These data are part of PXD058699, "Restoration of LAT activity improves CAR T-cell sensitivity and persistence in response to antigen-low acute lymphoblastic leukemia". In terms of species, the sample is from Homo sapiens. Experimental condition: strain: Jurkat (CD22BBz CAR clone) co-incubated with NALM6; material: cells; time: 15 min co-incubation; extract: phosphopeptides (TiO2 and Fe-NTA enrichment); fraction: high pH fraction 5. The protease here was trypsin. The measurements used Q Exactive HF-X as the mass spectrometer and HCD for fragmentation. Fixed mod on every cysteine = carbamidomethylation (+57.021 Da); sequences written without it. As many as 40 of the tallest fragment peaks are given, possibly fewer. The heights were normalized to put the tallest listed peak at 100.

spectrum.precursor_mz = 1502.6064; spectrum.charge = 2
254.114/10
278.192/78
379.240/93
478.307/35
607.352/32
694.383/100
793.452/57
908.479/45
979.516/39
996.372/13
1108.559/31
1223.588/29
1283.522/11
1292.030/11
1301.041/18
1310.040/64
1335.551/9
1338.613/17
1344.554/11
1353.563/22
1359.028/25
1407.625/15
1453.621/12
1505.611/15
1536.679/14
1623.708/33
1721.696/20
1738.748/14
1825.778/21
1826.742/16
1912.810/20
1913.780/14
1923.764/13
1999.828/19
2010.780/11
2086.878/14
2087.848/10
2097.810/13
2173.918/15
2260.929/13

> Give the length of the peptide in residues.
The peptide has 29 residues.

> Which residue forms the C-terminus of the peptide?
Arginine (R)

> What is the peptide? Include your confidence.
VTSPSSSSSSSSSDSES[Phospho]DDEADVSEVTPR[Label:13C(6)] (prob. 0.99)

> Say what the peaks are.
y2: 278.192
y3: 379.240
y4: 478.307
y5: 607.352
y6: 694.383
y7: 793.452
y8: 908.479
y9: 979.516
y10: 1108.559
y11: 1223.588
b14: 1283.522
y26-H3PO4++: 1310.040
y12: 1338.613
y27-H3PO4++: 1353.563
y26++: 1359.028
y13-H3PO4: 1407.625
precursor-H3PO4++: 1453.621
y13: 1505.611
y14-H3PO4: 1536.679
y15-H3PO4: 1623.708
y15: 1721.696
y16-H3PO4: 1738.748
y17-H3PO4: 1825.778
y18-H3PO4: 1912.810
y19-H3PO4: 1999.828
y18: 2010.780
y20-H3PO4: 2086.878
y19: 2097.810
y22-H3PO4: 2260.929

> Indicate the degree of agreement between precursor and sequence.
The deviation from the calculated m/z of 1502.6039 is +1.6 ppm.

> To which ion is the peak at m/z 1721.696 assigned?
The signal at m/z 1721.696 corresponds to y15, namely the last 15 residues (SESDDEADVSEVTPR), charge 1+.

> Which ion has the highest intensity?
m/z 694.383 corresponds to y6, i.e. the last 6 residues (SEVTPR), charge 1+.

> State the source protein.
Isoform 2 of NADH dehydrogenase [ubiquinone] flavoprotein 3, mitochondrial (NDUFV3, P56181-2), residues 148 to 176.